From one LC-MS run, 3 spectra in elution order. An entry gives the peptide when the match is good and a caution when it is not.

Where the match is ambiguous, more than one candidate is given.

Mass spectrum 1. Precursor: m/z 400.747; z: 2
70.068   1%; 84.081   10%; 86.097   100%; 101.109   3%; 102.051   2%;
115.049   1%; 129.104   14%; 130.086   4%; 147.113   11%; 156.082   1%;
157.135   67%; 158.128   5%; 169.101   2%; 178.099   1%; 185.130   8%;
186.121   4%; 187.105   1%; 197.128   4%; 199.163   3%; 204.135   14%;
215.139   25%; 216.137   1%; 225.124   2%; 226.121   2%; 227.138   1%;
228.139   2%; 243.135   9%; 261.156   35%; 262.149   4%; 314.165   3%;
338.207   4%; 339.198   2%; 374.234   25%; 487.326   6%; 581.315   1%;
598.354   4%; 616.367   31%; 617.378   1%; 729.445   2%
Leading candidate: AIELLGGK
Probability: 0.98
Alternatives: none close
Fragment assignments: 84.081 is imm(K-NH3), 86.097 is imm(L/I), 101.109 is imm(K), 115.049 is internal GG, 129.104 is y1-H2O, 130.086 is y1-NH3, 147.113 is y1, 157.135 is a2, 185.130 is b2, 186.121 is y2-H2O, 187.105 is y2-NH3, 204.135 is y2, 215.139 is internal IE-CO, 225.124 is internal IE-H2O, 228.139 is internal LGG, 243.135 is internal IE, 261.156 is y3, 314.165 is b3, 374.234 is y4, 487.326 is y5, 598.354 is y6-H2O, 616.367 is y6, 617.378 is y6 iso1, 729.445 is y7

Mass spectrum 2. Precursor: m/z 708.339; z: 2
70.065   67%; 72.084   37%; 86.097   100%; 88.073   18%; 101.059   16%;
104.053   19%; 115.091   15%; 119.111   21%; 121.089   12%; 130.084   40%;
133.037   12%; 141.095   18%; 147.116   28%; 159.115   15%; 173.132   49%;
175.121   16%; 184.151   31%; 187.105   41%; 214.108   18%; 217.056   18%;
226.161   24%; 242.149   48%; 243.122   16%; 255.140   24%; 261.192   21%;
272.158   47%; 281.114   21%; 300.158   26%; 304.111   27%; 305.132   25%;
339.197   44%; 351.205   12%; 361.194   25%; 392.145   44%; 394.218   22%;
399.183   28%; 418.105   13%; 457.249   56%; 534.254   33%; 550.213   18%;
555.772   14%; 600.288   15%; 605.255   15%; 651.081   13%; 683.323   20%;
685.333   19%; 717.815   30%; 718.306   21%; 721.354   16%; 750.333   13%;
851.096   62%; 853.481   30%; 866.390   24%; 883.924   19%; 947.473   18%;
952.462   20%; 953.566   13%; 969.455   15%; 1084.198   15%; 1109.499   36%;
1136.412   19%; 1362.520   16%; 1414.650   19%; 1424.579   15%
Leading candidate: unknown

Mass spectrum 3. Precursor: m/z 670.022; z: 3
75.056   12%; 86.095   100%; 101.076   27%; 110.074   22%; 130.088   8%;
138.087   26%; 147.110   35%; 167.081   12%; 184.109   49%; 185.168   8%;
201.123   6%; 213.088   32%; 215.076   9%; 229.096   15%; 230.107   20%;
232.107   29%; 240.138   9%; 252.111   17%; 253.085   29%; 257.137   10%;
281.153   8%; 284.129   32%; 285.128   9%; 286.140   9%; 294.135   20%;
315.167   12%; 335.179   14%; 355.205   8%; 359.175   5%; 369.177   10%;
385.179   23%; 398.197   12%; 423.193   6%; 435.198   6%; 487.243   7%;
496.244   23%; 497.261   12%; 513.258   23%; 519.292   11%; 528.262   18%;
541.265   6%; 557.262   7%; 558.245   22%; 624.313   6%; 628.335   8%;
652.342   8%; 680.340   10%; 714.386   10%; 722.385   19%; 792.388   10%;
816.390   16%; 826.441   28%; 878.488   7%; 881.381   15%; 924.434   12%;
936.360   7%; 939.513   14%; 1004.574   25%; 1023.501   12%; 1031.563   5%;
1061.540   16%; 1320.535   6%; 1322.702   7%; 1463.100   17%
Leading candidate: unidentified

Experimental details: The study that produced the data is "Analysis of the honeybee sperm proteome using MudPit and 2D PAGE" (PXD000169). The sample is from Apis mellifera. Experimental condition: material: sperm; time: adult male, 2-3 weeks after emergence; method: MudPIT, strong cation exchange then C18, Agilent QTOF. Protease for the digest: trypsin.